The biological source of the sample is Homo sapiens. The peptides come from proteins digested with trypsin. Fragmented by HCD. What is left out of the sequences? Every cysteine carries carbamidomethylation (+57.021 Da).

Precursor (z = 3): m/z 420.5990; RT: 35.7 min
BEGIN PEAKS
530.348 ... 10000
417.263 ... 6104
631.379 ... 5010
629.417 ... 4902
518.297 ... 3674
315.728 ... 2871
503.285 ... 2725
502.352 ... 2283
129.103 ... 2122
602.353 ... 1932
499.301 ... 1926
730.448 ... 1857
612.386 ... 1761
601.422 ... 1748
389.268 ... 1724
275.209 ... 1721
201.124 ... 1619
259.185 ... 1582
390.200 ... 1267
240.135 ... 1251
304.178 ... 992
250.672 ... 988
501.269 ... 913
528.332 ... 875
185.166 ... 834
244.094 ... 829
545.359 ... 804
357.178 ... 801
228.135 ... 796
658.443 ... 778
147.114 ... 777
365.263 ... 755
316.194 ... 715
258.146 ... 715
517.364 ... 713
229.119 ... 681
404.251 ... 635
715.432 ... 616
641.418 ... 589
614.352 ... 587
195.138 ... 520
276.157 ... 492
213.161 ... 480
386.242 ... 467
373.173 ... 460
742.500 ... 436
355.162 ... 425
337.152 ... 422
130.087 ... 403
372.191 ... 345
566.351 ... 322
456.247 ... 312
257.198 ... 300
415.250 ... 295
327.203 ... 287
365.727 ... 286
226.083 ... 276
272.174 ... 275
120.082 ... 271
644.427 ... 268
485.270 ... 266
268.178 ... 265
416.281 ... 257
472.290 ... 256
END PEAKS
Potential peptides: {"RFILVLNEKK": 0.99}
Precursor mass error: -0.8 ppm
Bond coverage: 8 of 9
Species: Homo sapiens
Observed mass: 1258.775 Da
Stretches of unproven order: R1-F2
Assignments:
b4: 530.348
b3: 417.263
y5: 631.379
b5: 629.417
y4: 518.297
a4: 502.352
y1-H2O: 129.103
y6: 730.448
b5-NH3: 612.386
a5: 601.422
a3: 389.268
y2: 275.209
int EK-H2O: 240.135
b2: 304.178
y4-NH3: 501.269
int LV-CO: 185.166
int NE: 244.094
int LNE: 357.178
int LN: 228.135
y1: 147.114
y5 2+: 316.194
int EK: 258.146
y3: 404.251
y5-NH3: 614.352
int LV: 213.161
y3-H2O: 386.242
b6: 742.500
y1-NH3: 130.087
int NEK: 372.191
int VLNE: 456.247
y2-H2O: 257.198
int VLN: 327.203
y6 2+: 365.727
int NE-H2O: 226.083
Imm-F: 120.082